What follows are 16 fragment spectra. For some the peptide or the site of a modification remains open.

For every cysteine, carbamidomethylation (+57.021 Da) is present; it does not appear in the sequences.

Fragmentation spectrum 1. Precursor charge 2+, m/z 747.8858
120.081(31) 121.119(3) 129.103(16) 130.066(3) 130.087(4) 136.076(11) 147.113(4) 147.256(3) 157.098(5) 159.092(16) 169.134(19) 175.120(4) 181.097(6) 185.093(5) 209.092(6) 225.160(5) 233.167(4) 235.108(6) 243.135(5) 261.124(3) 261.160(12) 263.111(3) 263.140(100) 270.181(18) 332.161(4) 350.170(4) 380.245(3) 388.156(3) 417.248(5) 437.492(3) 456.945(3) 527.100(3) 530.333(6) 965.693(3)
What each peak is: none
Possible identities: no reliable match

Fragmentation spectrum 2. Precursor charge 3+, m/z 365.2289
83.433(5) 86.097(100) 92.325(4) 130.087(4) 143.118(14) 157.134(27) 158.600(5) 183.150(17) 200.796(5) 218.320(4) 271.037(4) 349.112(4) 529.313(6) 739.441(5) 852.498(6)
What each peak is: 529.313 y4; 739.441 y6; 130.087 y1-NH3; 157.134 a2; 86.097 imm. L/I
Possible identities:
  ALGLPIERPK - 50%

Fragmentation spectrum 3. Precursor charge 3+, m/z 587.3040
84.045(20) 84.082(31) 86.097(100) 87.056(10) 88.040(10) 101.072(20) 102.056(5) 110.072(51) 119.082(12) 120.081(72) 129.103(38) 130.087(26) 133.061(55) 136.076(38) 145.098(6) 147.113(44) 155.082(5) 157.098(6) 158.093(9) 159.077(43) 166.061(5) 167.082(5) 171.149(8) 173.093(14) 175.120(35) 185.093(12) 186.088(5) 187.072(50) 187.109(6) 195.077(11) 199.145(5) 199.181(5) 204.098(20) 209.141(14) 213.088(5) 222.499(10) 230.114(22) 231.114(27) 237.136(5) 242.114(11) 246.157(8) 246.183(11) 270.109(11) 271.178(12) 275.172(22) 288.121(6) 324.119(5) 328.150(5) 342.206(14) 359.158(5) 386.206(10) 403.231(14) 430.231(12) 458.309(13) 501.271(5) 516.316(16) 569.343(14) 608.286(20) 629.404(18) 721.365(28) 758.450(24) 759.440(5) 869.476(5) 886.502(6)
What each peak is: none
Possible identities: no reliable match

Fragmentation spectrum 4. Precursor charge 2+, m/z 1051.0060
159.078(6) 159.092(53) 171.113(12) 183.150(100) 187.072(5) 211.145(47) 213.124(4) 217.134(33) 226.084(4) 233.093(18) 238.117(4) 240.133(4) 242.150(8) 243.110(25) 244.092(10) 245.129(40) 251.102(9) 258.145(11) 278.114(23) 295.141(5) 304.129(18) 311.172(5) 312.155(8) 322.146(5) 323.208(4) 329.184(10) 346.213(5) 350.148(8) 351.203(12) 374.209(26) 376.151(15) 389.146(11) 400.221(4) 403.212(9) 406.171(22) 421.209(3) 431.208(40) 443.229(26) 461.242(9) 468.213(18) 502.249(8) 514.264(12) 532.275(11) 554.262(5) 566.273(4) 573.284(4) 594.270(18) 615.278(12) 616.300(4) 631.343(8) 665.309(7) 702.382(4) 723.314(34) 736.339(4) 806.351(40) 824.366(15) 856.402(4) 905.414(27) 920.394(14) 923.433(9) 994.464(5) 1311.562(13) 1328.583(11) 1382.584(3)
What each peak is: none
Possible identities: none found

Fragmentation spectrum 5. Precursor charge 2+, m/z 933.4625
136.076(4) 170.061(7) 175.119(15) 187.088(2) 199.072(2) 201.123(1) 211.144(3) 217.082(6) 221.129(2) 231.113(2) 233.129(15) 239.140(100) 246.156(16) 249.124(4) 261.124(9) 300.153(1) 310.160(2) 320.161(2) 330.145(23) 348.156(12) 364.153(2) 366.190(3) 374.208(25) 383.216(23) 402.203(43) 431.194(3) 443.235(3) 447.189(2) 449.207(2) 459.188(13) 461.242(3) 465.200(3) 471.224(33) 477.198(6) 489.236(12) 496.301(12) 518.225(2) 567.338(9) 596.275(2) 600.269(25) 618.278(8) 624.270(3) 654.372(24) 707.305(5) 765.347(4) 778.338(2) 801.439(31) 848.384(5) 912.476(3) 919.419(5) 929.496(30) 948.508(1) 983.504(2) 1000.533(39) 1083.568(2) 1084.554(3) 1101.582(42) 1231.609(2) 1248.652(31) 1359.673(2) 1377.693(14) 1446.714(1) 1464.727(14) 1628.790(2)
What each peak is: none
Possible identities: no reliable match

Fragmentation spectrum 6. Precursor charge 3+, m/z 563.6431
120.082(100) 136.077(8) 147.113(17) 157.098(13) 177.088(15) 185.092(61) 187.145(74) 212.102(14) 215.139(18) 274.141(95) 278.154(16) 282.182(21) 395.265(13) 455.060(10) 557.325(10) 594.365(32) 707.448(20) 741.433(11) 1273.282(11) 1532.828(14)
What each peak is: 147.113 y1; 278.154 y2; 215.139 b2; 557.325 b5; 187.145 a2
Possible identities:
  TIQTLELELQEIMK - 90%
PTMs: none
Chemical formula: C74H129N17O25S
Precursor error: +0.5 ppm
Bond coverage: 4 of 13

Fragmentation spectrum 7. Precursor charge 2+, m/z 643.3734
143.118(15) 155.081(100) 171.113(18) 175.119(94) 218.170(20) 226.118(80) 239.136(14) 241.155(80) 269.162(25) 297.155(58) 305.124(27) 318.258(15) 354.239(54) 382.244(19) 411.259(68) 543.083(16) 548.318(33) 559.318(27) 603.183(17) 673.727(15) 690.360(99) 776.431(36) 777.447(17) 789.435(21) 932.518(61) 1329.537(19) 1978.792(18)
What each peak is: none
Possible identities: no reliable match

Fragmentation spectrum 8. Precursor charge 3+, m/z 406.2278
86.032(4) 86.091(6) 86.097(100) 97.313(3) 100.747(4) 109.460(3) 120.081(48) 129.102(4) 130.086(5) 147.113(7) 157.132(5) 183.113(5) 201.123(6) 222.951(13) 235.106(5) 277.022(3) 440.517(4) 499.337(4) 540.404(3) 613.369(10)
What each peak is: none
Possible identities: no reliable match

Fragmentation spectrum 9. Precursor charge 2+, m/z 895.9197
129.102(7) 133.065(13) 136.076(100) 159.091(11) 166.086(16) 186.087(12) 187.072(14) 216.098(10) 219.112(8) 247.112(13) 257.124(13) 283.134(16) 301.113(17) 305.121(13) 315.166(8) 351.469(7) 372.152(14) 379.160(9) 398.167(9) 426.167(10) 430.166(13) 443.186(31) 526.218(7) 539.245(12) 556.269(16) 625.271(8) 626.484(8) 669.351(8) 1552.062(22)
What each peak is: none
Possible identities: unassigned

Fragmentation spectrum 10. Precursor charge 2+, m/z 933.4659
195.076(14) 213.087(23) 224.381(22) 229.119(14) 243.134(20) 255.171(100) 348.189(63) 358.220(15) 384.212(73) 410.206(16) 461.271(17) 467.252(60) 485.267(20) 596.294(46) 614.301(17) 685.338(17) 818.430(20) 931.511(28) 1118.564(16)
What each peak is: none
Possible identities: unidentified

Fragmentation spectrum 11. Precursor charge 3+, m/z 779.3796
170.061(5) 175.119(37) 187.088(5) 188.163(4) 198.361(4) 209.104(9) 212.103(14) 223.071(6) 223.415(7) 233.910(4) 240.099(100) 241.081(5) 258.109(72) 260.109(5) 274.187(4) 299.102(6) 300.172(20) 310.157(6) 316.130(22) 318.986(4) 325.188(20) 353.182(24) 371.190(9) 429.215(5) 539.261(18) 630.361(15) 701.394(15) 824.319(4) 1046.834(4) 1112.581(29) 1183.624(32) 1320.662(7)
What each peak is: none
Possible identities: no peptide assigned

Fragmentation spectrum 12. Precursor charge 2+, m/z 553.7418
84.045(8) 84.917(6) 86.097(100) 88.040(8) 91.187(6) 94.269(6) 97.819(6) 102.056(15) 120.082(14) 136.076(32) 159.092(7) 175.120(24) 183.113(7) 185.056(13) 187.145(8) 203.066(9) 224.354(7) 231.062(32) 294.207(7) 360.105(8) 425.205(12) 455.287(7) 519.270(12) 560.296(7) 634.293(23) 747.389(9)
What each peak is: 175.120 y1; 519.270 y4; 634.293 y5; 231.062 b2; 360.105 b3; 88.040 a1; 203.066 a2; 84.045 imm. E-H2O; 86.097 imm. L/I; 102.056 imm. E; 159.092 imm. W
Possible identities:
  DDELDASWR - 90%
PTMs: none
Chemical formula: C46H67N13O19
Precursor error: +1.3 ppm
Bond coverage: 5 of 8

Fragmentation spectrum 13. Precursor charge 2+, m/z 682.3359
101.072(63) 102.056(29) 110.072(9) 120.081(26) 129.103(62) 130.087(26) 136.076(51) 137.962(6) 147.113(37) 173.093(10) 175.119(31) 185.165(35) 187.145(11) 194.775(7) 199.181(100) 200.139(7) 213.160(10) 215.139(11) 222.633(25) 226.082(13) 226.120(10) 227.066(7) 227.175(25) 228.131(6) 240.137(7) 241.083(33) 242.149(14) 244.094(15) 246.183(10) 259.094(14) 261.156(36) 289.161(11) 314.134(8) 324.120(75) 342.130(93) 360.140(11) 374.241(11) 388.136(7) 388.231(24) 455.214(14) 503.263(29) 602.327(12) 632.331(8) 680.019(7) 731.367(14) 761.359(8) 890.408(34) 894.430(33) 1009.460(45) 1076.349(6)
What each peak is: none
Possible identities: not identified

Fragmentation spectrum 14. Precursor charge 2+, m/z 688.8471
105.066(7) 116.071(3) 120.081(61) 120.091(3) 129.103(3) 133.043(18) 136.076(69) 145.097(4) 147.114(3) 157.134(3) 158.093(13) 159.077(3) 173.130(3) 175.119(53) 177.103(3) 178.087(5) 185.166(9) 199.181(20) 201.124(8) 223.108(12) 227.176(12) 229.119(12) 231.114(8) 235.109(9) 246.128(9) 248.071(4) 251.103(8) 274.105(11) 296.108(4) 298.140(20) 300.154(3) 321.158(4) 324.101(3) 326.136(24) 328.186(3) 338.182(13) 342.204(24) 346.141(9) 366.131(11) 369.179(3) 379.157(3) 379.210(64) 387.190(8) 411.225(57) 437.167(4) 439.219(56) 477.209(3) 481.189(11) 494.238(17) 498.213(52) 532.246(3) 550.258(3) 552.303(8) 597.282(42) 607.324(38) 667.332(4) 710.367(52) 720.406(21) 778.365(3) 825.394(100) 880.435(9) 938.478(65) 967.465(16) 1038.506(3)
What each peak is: none
Possible identities: unknown

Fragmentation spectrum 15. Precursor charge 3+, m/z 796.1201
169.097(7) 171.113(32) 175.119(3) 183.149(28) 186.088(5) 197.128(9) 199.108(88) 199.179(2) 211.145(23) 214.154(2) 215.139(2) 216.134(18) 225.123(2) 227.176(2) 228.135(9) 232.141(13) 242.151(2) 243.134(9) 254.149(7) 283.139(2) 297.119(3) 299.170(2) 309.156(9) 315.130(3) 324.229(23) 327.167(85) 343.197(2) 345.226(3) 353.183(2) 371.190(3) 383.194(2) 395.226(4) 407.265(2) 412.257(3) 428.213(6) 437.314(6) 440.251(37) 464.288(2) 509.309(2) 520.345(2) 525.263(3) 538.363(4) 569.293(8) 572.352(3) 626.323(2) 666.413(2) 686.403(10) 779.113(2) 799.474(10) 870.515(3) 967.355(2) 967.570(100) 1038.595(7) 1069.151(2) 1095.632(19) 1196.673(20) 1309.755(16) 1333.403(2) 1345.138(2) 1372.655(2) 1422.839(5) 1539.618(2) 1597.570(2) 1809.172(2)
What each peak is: none
Possible identities: none found

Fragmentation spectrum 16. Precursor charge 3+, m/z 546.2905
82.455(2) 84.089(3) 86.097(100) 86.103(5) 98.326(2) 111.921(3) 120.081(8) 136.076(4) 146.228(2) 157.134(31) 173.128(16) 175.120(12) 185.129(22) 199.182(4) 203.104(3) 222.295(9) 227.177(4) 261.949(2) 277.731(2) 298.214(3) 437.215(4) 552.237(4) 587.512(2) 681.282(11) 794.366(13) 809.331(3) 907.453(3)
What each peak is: none
Possible identities: no peptide assigned

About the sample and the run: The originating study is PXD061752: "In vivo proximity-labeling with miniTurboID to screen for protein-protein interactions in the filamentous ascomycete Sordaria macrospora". The sample is from Sordaria macrospora. Proximity labeling (BioID) with a smaller miniTurboID biotin ligase was tested in the filamentous fungus Sordaria macrospora, using the STRIPAK interactor SCI1 as bait. Strains expressing SCI1-TurboID, SCI1-miniTurboID (complementing a sci1 deletion) or free TurboID (control) were grown in three biological replicates, and biotinylated proteins were enriched and identified by label-free LC-MS. Digestion protease: trypsin. Acquisition was done on Q Exactive HF. Processing: isotope clusters collapsed and converted to charge 1; other peaks left as measured.